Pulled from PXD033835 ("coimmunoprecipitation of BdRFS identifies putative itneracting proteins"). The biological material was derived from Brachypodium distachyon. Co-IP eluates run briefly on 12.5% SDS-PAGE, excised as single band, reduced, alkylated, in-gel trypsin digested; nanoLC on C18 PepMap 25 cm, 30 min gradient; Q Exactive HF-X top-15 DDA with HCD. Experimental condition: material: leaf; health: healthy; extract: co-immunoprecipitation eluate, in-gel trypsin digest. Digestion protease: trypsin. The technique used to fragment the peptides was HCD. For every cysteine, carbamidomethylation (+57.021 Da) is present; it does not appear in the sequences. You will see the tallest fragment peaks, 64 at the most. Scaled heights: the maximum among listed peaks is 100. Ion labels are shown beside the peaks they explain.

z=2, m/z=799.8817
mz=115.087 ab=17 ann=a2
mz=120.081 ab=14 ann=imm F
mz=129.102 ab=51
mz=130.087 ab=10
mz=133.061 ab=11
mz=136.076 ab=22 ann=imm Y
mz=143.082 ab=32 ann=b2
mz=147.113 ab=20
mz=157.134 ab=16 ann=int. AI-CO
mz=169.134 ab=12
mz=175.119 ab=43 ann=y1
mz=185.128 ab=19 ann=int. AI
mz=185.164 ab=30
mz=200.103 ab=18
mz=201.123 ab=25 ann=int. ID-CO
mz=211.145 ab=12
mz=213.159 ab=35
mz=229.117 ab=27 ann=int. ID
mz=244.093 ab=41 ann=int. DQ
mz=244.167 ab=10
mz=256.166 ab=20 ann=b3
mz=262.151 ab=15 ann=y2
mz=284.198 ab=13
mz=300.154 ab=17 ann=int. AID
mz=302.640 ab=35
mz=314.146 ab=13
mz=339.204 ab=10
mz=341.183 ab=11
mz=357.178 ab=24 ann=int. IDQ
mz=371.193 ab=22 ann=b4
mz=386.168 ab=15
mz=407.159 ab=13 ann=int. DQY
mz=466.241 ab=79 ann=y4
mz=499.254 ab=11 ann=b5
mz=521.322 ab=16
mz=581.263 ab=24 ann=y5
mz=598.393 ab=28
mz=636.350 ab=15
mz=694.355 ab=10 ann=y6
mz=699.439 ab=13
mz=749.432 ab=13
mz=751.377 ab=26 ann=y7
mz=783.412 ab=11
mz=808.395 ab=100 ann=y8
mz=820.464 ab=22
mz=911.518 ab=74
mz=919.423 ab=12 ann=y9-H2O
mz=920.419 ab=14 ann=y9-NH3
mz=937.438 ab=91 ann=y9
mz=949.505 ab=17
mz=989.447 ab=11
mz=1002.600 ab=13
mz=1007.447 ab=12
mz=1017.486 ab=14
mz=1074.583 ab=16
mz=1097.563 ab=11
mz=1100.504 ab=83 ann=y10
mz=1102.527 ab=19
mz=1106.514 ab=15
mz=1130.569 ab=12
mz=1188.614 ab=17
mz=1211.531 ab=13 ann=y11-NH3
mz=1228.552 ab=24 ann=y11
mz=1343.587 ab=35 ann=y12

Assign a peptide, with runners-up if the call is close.
AAIDQYEGGLDGFSR
How sure: confident

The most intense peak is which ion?
m/z 808.395 is y8: the last 8 residues (GGLDGFSR), charge 1+.

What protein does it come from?
1,4-alpha-glucan branching enzyme (LOC100831694, A0A0Q3I8Q1), residues 179 to 193.

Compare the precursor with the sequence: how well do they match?
Compared with the calculated m/z (799.8759), the error amounts to +7.2 ppm.

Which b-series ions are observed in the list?
b2, b3, b4 and b5.